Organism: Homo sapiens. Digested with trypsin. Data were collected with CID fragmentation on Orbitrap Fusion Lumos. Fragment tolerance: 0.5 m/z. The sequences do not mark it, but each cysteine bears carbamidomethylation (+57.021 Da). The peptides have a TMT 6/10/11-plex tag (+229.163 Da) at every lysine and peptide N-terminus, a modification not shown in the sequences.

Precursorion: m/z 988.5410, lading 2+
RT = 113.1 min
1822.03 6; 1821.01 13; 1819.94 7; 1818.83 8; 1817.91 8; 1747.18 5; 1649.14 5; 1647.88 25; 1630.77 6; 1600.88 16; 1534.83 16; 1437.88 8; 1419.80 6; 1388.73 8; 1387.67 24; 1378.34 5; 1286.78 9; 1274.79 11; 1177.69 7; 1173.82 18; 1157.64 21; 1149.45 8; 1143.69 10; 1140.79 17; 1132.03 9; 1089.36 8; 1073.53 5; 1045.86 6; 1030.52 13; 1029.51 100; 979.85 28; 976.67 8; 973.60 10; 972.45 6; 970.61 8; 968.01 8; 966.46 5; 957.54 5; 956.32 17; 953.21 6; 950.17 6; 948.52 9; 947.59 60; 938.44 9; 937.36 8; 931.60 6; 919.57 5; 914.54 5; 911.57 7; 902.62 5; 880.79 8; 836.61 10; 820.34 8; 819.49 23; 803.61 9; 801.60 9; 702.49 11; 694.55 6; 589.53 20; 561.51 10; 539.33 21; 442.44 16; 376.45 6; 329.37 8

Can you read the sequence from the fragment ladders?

Neutral precursor mass: 1975.067 Da, from m/z 988.5410 at charge 2+.

Stepping through the y ions from the C-terminus, beginning from water plus a proton (19.018):
y1 376.45: +357.43 = K(+229.16)
y2 539.33: +162.88 = Y
y3 702.49: +163.16 = Y
y4 803.61: +101.12 = T
y6 1029.51: +225.90 = possibly E + P, or L/I + L/I
y7 1157.64: +128.13 = Q
y8 1286.78: +129.14 = E
y9 1387.67: +100.89 = T
y10 1534.83: +147.16 = F
y11 1647.88: +113.05 = L/I
The last y ion falls 328.19 short of MH+, which corresponds to V with the terminal +229.16

b ladder, read from the N-terminal end, beginning with a proton (1.007):
b1 329.37: +328.36 = V with the terminal +229.16
b2 442.44: +113.07 = L/I
b3 589.53: +147.09 = F
b5 819.49: +229.96 = possibly D + D, or E + T, or M + V
b6 947.59: +128.10 = Q
b8 1173.82: +226.23 = possibly E + P, or L/I + L/I
b9 1274.79: +100.97 = T
b10 1437.88: +163.09 = Y
b11 1600.88: +163.00 = Y
MH+ minus water minus the last b ion: 357.18 = K(+229.16)

Partial sequence: VLFTEQ[gap 226.23]TYYK. Any L could be I.

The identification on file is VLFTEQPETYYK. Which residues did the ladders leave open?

The gap of 226.23 is PE, calculated 226.095.
Its calculated mass is 1975.071 Da, and the precursor gives 1975.067.

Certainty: near certain
Fragment ions: b1 (329.37), y1 (376.45), b2 (442.44), y2 (539.33), a3 (561.51), b3 (589.53), y9++ (694.55), y3 (702.49), b5-H2O (801.60), y4 (803.61), b5 (819.49), b5 iso1 (820.34), y5-H2O (914.54), a6 (919.57), b6 (947.59), b6 iso1 (948.52), parent-H2O++ (979.85), y6 (1029.51), y6 iso1 (1030.52), y7-NH3 (1140.79), y7 (1157.64), b8 (1173.82), b9 (1274.79), y8 (1286.78), y9 (1387.67), y9 iso1 (1388.73), b10-H2O (1419.80), b10 (1437.88), y10 (1534.83), b11 (1600.88), y11-NH3 (1630.77), y11 (1647.88)